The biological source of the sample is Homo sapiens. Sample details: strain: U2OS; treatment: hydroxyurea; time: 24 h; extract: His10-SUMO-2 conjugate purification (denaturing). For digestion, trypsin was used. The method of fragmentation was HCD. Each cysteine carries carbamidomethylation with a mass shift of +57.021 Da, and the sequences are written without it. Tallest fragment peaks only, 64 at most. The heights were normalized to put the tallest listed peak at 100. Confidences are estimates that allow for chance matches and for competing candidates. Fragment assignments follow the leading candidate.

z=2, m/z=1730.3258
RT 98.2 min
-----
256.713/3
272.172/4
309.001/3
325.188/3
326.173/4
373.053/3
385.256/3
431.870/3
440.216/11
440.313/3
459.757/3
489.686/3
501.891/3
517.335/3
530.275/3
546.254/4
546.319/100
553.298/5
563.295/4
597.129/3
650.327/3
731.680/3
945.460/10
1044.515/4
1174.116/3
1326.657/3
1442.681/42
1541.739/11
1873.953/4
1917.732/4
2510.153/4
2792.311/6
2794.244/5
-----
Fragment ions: y2 at 272.172, y3 at 385.256, y8 at 945.460, y9 at 1044.515, y13 at 1442.681, y14 at 1541.739, y25 at 2792.311, b3 at 325.188, b4 at 440.216, b5 at 553.298, b6-NH3 at 650.327, internal PLD at 326.173, internal PSVDF at 546.254
Putative peptide: NPLDINPSVDFLFDCGLVGPEDVSTEQDLPR selected as M+1 [50%] or NPLDIN(deam)PSVDFLFDCGLVGPEDVSTEQDLPR [40%]
Either deamidation, or the instrument picked a heavier isotope.
Protein's organism: Homo sapiens